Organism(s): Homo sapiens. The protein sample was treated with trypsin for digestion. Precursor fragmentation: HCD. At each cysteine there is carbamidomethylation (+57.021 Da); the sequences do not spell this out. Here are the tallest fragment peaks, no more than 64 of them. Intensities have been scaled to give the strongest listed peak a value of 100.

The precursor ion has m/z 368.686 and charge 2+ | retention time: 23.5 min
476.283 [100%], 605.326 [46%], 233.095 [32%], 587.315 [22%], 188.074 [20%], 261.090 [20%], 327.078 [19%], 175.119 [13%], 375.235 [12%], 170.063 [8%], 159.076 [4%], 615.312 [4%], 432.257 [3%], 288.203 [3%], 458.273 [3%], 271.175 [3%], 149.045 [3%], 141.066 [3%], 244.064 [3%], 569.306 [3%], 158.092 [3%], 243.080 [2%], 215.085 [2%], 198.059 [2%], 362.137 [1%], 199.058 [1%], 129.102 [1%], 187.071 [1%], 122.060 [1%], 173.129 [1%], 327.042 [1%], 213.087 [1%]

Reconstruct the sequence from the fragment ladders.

With m/z 368.686 and charge 2+, the precursor has a neutral mass of 735.357 Da.

y fragments, read from the C-terminus, starting with one water and one proton (19.018):
y1 175.119: +156.101 = R
y2 288.203: +113.084 = L/I
y3 375.235: +87.032 = S
y4 476.283: +101.048 = T
y5 605.326: +129.043 = E
From the last y ion to the whole peptide (MH+): 131.04 = M

b series (read from the N-terminus; start 1.007, a proton):
b2 261.090: +260.083 = perhaps E + M (order unknown)
b3 362.137: +101.047 = T
The last b ion falls 356.22 short of MH+ minus water, which corresponds to an open gap

The peptide comes out as METSLR, calculated mass 735.359 Da. The ladders do not distinguish L from I.

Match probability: 0.99
Marked peaks: 175.119 [y1 +R] | 288.203 [y2 +L] | 375.235 [y3 +S] | 476.283 [y4 +T] | 605.326 [y5 +E] | 261.090 [b2 +ME] | 362.137 [b3 +T] | 158.092 [y1-NH3] | 271.175 [y2-NH3] | 458.273 [y4-H2O] | 587.315 [y5-H2O] | 243.080 [b2-H2O] | 233.095 [a2]